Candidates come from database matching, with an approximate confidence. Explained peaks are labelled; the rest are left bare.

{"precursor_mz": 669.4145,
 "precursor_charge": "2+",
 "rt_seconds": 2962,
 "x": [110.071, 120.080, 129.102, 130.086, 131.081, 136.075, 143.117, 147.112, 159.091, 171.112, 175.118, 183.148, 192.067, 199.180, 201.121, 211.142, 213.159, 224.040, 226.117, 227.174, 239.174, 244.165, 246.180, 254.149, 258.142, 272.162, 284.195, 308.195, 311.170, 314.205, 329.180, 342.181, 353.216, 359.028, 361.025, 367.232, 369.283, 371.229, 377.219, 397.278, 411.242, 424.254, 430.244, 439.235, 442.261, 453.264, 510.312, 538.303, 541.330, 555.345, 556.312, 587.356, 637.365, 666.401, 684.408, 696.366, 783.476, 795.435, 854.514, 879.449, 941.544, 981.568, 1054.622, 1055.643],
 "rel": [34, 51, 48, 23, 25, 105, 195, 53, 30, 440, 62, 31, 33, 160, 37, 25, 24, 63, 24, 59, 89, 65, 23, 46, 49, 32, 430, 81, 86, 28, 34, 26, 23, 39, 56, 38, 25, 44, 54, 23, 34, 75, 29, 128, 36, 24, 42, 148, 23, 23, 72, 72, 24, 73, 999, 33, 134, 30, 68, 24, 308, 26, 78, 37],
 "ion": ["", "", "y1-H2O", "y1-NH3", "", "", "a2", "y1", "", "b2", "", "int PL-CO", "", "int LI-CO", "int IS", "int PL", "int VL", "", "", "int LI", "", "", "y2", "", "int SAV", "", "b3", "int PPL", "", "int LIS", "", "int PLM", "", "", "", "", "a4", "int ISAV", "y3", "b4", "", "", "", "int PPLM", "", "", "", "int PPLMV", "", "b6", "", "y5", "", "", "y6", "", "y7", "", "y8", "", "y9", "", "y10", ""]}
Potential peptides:
1) AVLISAVPPLMVK (confidence 99%)
PTMs: none; Calculated monoisotopic mass: 1336.8152 Da; Precursor error: -0.6 ppm; Intensity explained: 72%; Backbone bonds with an ion: 10 of 12; Neutral mass: 1336.814 Da

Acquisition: The peptides result from digestion with trypsin. Spectra were acquired on Q Exactive HF.